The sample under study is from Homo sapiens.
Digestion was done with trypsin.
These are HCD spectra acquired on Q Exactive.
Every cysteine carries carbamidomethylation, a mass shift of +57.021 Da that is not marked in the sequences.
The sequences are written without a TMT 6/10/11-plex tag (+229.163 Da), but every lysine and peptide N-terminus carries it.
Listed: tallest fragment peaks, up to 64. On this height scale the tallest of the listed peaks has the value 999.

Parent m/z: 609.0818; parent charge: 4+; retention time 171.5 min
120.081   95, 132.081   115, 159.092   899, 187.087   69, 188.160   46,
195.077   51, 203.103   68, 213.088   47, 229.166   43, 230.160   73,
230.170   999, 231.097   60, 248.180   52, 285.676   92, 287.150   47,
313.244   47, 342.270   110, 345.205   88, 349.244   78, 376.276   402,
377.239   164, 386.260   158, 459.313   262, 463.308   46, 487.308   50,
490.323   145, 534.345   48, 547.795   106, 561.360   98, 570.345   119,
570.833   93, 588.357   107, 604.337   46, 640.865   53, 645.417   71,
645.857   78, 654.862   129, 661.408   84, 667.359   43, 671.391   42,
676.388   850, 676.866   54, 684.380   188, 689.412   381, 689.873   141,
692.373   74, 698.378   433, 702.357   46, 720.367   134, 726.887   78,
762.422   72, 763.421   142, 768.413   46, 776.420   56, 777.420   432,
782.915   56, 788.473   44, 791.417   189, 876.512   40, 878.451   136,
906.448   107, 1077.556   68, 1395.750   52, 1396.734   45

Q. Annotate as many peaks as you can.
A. y1 +K (376.28), b1 +F (377.24), b2 +L (490.32), b3 +A (561.36), b4 +D (676.39), b7++ +FRD (547.80), b8++ +L (604.34), b9++ +T (654.86), b10 +S (1395.75), b10++ (698.38), b11++ +W (791.42), y2-CH4SO (459.31), y3-CH4SO (588.36), y5-CH4SO (788.47), b7-NH3 (1077.56), b9-H2O++ (645.86), a1 (349.24), internal TE-CO (203.10), internal TE-H2O (213.09), internal TE (231.10), Imm-F (120.08), Imm-W (159.09), intact tag (230.17)

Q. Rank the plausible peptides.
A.
- FLADFRDLTSWVTEM(ox)K 90%

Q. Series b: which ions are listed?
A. b1, b2, b3, b4, b7, b8, b9, b10 and b11.